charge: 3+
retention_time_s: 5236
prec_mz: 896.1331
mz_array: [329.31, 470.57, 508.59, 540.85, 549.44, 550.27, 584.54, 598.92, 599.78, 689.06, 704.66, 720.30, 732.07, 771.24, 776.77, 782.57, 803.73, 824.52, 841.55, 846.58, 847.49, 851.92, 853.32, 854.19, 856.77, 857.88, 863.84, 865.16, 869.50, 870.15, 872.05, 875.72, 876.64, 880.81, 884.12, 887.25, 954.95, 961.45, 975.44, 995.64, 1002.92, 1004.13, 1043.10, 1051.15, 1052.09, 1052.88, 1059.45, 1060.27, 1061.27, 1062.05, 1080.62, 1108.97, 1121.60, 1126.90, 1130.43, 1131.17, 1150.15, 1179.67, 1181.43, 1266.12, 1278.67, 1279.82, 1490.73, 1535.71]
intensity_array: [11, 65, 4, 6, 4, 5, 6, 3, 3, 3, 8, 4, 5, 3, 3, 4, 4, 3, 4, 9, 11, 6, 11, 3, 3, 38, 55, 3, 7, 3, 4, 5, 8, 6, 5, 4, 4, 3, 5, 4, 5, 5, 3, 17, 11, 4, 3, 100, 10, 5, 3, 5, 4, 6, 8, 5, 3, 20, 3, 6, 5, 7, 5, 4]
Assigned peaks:
ion	m/z
b17-H3PO4++	1060.27
y4 or y10+++	470.57
p-H3PO4+++	863.84
b10 or y20++	1179.67
b1	329.31
y13++	846.58
b4	584.54
b11	1278.67
b8	995.64
y8++	598.92
Call: (tmt)-VPSAPGQESPVPDTK(tmt)ST(ph)PPTR [likely, 65%]; alternatively (tmt)-VPSAPGQESPVPDTK(tmt)S(ph)TPPTR [unlikely, 15%]; alternatively (tmt)-VPSAPGQESPVPDT(ph)K(tmt)STPPTR [unlikely, 15%]
Positional isomers that this scan does not fully resolve.
From protein: Microtubule-associated protein 1A (Map1a, Q9QYR6)
Protein positions: 1781-1801
Neutral mass: 2685.377 Da

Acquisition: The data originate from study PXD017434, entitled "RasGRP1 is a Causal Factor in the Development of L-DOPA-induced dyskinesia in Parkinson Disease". The sample comes from Mus musculus. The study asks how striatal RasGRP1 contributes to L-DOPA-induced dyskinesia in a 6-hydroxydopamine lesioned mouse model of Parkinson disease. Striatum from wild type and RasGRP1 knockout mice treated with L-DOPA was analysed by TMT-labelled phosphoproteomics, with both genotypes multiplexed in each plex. Recorded for this sample: material: striatum; treatment: L-DOPA; extract: phosphopeptide enrichment (Fe-NTA). Peptides were produced with trypsin as the protease. Instrument and fragmentation method: Orbitrap Fusion, CID. Fragment m/z values are accurate only to about 0.5.